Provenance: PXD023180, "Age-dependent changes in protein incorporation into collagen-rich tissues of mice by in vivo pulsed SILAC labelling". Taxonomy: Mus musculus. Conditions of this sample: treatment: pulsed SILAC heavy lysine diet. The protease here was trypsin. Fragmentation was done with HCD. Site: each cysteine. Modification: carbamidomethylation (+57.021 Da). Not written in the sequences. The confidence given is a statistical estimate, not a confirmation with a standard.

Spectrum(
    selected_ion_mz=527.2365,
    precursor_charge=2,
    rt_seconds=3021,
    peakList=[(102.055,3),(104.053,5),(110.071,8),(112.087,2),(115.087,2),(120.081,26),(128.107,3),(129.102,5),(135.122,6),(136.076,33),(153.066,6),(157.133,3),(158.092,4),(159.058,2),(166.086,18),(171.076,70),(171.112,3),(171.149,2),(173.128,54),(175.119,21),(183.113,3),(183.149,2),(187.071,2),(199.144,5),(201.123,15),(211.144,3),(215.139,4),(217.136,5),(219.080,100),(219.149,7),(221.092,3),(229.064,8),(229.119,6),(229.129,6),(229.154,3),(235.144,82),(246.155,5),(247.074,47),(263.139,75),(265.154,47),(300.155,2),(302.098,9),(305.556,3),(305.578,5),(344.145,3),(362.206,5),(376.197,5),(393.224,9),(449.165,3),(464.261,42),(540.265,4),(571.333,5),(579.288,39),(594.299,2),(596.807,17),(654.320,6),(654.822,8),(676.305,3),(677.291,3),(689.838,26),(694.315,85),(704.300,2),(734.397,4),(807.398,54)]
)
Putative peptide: DMIDDAFAR
Confidence in the match: high
Next best: none in contention
Modifications: none | Chemical formula: C44H68N12O16S | Error: -1.2 ppm | Explained intensity: 48% | From protein: Matrix metalloproteinase-9 (Mmp9, P41245) | Position in protein: 135-143 | Taxon: Mus musculus | Measured neutral mass: 1052.458 Da | Order taken from the database: D1-M2
Peak identities:
m/z 104.053: imm(M)
m/z 112.087: imm(R-17)
m/z 120.081: imm(F)
m/z 158.092: y1-17
m/z 175.119: y1
m/z 187.071: internal DA
m/z 201.123: internal ID-28
m/z 219.080: a2
m/z 229.064: b2-18
m/z 229.119: internal ID
m/z 229.129: y2-17
m/z 246.155: y2
m/z 247.074: b2
m/z 302.098: internal DDA
m/z 344.145: internal IDD
m/z 376.197: y3-17
m/z 393.224: y3
m/z 449.165: internal DDAF
m/z 464.261: y4
m/z 579.288: y5
m/z 676.305: y6-18
m/z 677.291: y6-17
m/z 694.315: y6
m/z 807.398: y7